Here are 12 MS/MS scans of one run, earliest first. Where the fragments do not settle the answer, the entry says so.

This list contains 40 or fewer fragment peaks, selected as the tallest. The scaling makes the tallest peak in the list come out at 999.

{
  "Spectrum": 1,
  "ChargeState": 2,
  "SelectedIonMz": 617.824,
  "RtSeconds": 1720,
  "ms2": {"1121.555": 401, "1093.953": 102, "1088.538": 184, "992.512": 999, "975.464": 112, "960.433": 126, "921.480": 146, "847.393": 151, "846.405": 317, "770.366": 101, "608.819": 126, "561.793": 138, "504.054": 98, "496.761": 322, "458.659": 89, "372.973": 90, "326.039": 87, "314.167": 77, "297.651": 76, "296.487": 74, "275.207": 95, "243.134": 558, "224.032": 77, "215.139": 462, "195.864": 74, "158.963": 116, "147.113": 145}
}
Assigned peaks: 147.11 = y1+ | 275.21 = y2+ | 921.48 = y8+ | 992.51 = y9+ | 496.76 = y9++ | 1121.56 = y10+ | 243.13 = b2+ | 314.17 = b3+ | 960.43 = b9+ | 1088.54 = b10+ | 215.14 = a2+ | 608.82 = precursor-H2O++
Rank 1: IEAAEQQPAKK with a sodium ion in place of a proton (+21.982 Da) (unlocalised)
Probability correct: 0.90
Source protein: ATP synthase epsilon chain (atpC, Q6MGM8)

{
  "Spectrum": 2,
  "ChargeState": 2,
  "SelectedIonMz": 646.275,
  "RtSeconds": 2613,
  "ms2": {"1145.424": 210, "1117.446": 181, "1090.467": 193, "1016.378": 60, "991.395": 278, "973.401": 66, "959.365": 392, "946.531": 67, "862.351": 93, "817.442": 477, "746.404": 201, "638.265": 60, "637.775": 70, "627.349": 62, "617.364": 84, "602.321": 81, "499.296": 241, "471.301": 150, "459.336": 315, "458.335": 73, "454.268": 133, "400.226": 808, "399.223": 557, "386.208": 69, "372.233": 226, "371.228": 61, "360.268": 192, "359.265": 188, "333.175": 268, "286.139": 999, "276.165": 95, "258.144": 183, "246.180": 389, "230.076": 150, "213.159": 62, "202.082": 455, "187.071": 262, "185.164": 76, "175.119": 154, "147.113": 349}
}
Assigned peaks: 147.11 = y1+ | 333.18 = y3+ | 862.35 = y7+ | 991.40 = y8+ | 1090.47 = y9+ | 202.08 = b2+ | 959.37 = b8+ | 1016.38 = b9+ | 1145.42 = b10+ | 258.14 = y2-H2O+
Rank 1: SNVEQTYDGEK and a sodium ion in place of a proton (+21.982 Da), position not fixed by the fragments
Probability correct: 0.90
Source protein: FecR protein domain-containing protein (B9G79_06095, A0A1Z3N6U7)

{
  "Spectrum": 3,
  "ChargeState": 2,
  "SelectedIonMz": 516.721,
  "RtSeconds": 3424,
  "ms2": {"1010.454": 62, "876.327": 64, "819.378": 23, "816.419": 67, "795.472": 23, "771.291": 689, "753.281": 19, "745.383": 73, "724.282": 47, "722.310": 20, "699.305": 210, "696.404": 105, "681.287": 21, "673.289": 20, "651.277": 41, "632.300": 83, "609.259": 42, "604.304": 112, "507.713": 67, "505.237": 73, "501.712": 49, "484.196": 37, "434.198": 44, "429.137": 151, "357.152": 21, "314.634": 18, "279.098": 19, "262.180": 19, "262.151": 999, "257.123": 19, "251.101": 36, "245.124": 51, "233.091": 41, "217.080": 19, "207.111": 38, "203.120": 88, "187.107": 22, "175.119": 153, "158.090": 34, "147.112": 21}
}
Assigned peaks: 175.12 = y1+ | 262.15 = y2+ | 434.20 = y4+ | 505.24 = y5+ | 604.30 = y6+ | 429.14 = b4+ | 771.29 = b8+ | 158.09 = y1-NH3+ | 245.12 = y2-NH3+ | 724.28 = y7-NH3+ | 753.28 = b8-H2O+ | 507.71 = precursor-H2O++
Rank 1: GSFDVAGDSR + a sodium ion in place of a proton (+21.982 Da) (site open)
Probability correct: 0.90
Source protein: Uncharacterized protein (Bd2005, Q6MLK3)

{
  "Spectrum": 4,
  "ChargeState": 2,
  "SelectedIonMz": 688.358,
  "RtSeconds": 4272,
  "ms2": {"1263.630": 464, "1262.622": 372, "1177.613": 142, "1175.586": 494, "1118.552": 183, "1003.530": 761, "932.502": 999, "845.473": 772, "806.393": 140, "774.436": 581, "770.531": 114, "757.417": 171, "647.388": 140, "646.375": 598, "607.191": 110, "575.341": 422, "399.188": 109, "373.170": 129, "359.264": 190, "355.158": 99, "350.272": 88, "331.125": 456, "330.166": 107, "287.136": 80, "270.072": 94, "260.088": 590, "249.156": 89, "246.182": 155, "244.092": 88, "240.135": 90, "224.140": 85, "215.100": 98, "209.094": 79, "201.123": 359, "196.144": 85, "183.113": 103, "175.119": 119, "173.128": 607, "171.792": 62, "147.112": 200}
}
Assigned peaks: 147.11 = y1+ | 246.18 = y2+ | 359.26 = y3+ | 575.34 = y5+ | 646.38 = y6+ | 774.44 = y7+ | 845.47 = y8+ | 932.50 = y9+ | 1003.53 = y10+ | 1118.55 = y11+ | 1175.59 = y12+ | 1262.62 = y13+ | 201.12 = b2+ | 373.17 = b4+ | 757.42 = y7-NH3+ | 183.11 = b2-H2O+ | 240.14 = b3-H2O+ | 355.16 = b4-H2O+ | 173.13 = a2+ | 244.09 = int GDA | 260.09 = int SGD | 287.14 = int SAQ | 330.17 = int SEL | 331.13 = int SGDA | 1263.63 = y13+ isotope
Rank 1: LSGDASAQASELVK
Probability correct: 0.99
Theoretical neutral mass: 1374.6991 Da | Source protein: Electron transfer flavoprotein subunit beta (B9G79_00050, A0A1Z3N3K9)

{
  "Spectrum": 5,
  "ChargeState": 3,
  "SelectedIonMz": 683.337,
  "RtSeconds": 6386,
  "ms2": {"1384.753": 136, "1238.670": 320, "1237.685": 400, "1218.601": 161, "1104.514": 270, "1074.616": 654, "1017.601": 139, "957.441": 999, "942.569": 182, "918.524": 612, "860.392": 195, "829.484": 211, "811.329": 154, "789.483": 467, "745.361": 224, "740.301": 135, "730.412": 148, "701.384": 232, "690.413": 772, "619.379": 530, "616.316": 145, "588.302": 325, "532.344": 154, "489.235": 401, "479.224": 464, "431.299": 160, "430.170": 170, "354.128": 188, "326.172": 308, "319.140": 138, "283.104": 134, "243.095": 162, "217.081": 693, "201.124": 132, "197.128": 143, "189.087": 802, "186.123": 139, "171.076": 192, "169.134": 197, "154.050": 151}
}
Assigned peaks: 431.30 = y3+ | 532.34 = y4+ | 619.38 = y5+ | 690.41 = y6+ | 789.48 = y7+ | 918.52 = y8+ | 1017.60 = y9+ | 1074.62 = y10+ | 1237.69 = y11+ | 1384.75 = y12+ | 217.08 = b2+ | 811.33 = b7+ | 189.09 = a2+ | 319.14 = int GNF
Rank 1: SEEGNFFYGVEVASTK[Carbamidomethyl]VK
Probability correct: 0.50
Could also be: SEEGNFFYGVEVASTKVK[Carbamidomethyl] 0.25
Positional isomers that this scan does not fully resolve.

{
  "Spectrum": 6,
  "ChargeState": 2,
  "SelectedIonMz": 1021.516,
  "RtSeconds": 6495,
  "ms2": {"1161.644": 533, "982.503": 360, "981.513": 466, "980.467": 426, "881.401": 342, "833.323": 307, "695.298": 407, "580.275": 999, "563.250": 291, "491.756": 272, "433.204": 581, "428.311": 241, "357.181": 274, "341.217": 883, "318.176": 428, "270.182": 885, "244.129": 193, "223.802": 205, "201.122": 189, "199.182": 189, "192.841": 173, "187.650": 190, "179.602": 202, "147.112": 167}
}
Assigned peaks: 147.11 = y1+ | 318.18 = y3+ | 433.20 = y4+ | 580.28 = y5+ | 695.30 = y6+ | 881.40 = y8+ | 980.47 = y9+ | 270.18 = b3+ | 341.22 = b4+ | 1161.64 = b11+ | 244.13 = y2-NH3+ | 563.25 = y5-NH3+
Rank 1: GVLAVEHNELVSVDFN[Deamidated]GNK
Probability correct: 0.98
Theoretical neutral mass: 2041.0116 Da

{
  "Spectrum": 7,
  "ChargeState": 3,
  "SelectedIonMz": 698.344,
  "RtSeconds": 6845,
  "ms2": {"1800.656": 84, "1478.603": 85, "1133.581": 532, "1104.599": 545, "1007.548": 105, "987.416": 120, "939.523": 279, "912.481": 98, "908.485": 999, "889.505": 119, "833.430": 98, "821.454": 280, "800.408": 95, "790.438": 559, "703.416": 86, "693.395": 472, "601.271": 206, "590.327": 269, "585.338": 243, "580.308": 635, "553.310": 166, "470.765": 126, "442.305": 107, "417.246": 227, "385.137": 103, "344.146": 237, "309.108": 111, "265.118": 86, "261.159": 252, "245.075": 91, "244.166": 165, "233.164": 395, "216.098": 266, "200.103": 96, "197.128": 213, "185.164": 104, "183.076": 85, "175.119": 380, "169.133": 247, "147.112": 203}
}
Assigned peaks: 175.12 = y1+ | 417.25 = y3+ | 580.31 = y4+ | 693.40 = y5+ | 821.45 = y6+ | 908.49 = y7+ | 1007.55 = y8+ | 1104.60 = y9+ | 200.10 = b2+ | 601.27 = b5+ | 987.42 = b9+ | 183.08 = b2-NH3+ | 169.13 = int PV-CO | 197.13 = int PV | 216.10 = int TN
Rank 1: AQTNWGAEEPVSQLYIER picked at isotope +2
Probability correct: 0.99
Theoretical neutral mass: 2090.0069 Da | Source protein: Adenylate cyclase (cyaK, Q6MJX6)

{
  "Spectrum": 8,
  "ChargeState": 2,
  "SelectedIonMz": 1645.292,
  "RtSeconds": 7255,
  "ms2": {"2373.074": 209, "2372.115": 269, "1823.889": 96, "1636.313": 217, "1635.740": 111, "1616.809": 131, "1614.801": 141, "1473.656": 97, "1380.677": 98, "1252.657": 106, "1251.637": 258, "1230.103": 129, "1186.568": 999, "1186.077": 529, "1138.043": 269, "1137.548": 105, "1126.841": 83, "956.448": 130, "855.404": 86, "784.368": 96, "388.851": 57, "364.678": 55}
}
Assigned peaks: 784.37 = y6+ | 855.40 = y7+ | 956.45 = y8+ | 1251.64 = y11+ | 1380.68 = y12+ | 1137.55 = y20++ | 1186.08 = y21++ | 1138.04 = y20++ isotope
Rank 1: TLEWQTASPPPHDNFSVEPVVTAGPYEYR picked at isotope +2
Probability correct: 0.75
Could also be: TLEWQTASPPPHDN[Deamidated]FSVEPVVTAGPYEYR picked at isotope +1 0.15
Deamidation and a 13C precursor both add about 1 Da.
Source protein: Cytochrome c oxidase subunit 1 (B9G79_16885, A0A1Z3NCB6)

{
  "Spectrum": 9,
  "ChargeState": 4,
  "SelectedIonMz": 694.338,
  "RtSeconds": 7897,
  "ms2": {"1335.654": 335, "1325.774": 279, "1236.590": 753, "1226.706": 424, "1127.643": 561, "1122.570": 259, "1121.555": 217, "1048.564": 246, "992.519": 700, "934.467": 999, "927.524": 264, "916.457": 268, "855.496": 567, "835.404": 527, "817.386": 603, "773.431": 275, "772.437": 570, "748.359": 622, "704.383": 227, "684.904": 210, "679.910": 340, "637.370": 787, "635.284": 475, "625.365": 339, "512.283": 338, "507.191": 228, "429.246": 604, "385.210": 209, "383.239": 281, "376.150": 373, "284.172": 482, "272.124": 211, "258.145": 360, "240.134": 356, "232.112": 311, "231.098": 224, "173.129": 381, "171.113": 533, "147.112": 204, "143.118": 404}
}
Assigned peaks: 147.11 = y1+ | 284.17 = y2+ | 383.24 = y3+ | 512.28 = y4+ | 625.37 = y5+ | 772.44 = y6+ | 992.52 = y8+ | 1121.56 = y9+ | 1236.59 = y10+ | 1335.65 = y11+ | 635.28 = b5+ | 748.36 = b6+ | 835.40 = b7+ | 934.47 = b8+ | 817.39 = b7-H2O+ | 916.46 = b8-H2O+ | 231.10 = int TE | 376.15 = int PYD | 507.19 = int PYDM
Rank 1: KPYDMISVITEC[Carbamidomethyl]VDEGYFLEVHK picked at isotope +2
Probability correct: 0.70
Could also be: KPYDMLSVITEC[Carbamidomethyl]VDEGYFLEVHK picked at isotope +2 0.25
The sequence fits with Ile and with Leu.

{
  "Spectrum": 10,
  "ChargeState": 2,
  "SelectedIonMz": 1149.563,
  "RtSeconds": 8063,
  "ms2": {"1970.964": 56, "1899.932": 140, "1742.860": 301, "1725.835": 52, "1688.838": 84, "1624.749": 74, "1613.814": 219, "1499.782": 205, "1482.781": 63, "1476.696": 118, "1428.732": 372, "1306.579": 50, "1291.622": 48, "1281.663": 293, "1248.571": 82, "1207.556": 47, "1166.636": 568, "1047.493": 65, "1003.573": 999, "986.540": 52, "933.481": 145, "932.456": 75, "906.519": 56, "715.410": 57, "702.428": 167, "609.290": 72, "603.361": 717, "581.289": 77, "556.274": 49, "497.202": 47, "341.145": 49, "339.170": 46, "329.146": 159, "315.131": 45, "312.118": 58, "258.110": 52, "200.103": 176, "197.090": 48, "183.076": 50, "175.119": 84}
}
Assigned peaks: 175.12 = y1+ | 603.36 = y5+ | 702.43 = y6+ | 906.52 = y8+ | 1003.57 = y9+ | 1166.64 = y10+ | 1281.66 = y11+ | 1428.73 = y12+ | 1499.78 = y13+ | 1613.81 = y14+ | 1742.86 = y15+ | 200.10 = b2+ | 329.15 = b3+ | 556.27 = b6+ | 986.54 = y9-NH3+ | 1725.84 = y15-NH3+ | 183.08 = b2-NH3+ | 312.12 = b3-NH3+ | 258.11 = int QE | 315.13 = int ENA | 497.20 = int AFDY
Rank 1: AQEAGVENAFDYPGFVPAFIR
Probability correct: 0.99
Theoretical neutral mass: 2297.1117 Da | Source protein: Urocanate hydratase (hutU, Q6MJM2)

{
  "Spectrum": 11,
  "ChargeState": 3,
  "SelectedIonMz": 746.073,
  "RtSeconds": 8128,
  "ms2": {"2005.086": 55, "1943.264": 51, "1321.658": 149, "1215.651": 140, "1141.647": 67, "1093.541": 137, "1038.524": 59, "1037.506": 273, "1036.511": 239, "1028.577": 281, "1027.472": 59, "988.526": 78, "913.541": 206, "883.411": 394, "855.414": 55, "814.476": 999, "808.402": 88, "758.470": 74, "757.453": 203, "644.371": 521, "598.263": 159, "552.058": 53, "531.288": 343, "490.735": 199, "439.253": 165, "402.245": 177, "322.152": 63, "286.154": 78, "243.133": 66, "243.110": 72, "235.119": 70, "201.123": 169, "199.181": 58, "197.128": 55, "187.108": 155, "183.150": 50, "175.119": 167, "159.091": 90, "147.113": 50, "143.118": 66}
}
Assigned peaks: 175.12 = y1+ | 402.25 = y3+ | 531.29 = y4+ | 644.37 = y5+ | 757.45 = y6+ | 814.48 = y7+ | 913.54 = y8+ | 1028.58 = y9+ | 1141.65 = y10+ | 286.15 = b2+ | 883.41 = b7+ | 490.74 = b8++ | 1093.54 = b9+ | 1321.66 = b11+ | 855.41 = a7+ | 235.12 = int PH | 243.13 = int LE | 322.15 = int PHS | 439.25 = int PLLD | 598.26 = int PHSEF | 159.09 = imm W
Rank 1: VWPHSEFPLLDVGILELNR picked at isotope +2
Probability correct: 0.99
Theoretical neutral mass: 2233.1895 Da | Source protein: Catalase (catA, Q6MPQ0)

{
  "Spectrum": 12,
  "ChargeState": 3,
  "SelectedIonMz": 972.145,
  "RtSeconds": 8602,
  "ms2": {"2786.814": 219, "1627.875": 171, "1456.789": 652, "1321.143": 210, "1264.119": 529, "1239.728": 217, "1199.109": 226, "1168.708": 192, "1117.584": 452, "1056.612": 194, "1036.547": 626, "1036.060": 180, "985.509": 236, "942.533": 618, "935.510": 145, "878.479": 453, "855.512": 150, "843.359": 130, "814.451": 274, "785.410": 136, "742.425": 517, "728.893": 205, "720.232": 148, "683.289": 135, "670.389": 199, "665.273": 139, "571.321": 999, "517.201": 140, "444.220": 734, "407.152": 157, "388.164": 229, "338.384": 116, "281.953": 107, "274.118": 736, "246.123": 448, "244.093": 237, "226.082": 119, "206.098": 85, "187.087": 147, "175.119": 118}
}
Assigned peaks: 175.12 = y1+ | 444.22 = y4+ | 742.43 = y7+ | 855.51 = y8+ | 942.53 = y9+ | 1168.71 = y11+ | 1239.73 = y12+ | 1456.79 = y14+ | 728.89 = y14++ | 878.48 = y17++ | 1036.06 = y20++ | 1117.58 = y21++ | 1199.11 = y22++ | 274.12 = b2+ | 388.16 = b3+ | 517.20 = b4+ | 246.12 = a2+ | 226.08 = int NE-H2O | 244.09 = int NE
Rank 1: SWNEYYSDIEAVGC[Carbamidomethyl]ALLSLGIKPGDR picked at isotope +1
Probability correct: 0.99
Theoretical neutral mass: 2912.4015 Da | Source protein: Long-chain fatty acid--CoA ligase (B9G79_03635, A0A1Z3N5G5)

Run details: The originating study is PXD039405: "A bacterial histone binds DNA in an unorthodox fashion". The study tests whether the histone-fold protein Bd0055 is an abundant chromatin component in the predatory bacterium Bdellovibrio bacteriovorus. Label-free proteomics was done on whole cell extracts of attack-phase cells and on sucrose-gradient fractions (soluble top fraction versus nucleoid fraction) to measure protein abundance and nucleoid enrichment. This deposit holds whole cell extract runs and top-fraction runs, each in duplicate. The sample: organism: Bdellovibrio bacteriovorus; material: cells; extract: whole cell extract; method: Q Exactive, HCD, 120 min gradient. The peptides come from proteins digested with trypsin. Tandem mass spectra were obtained by HCD.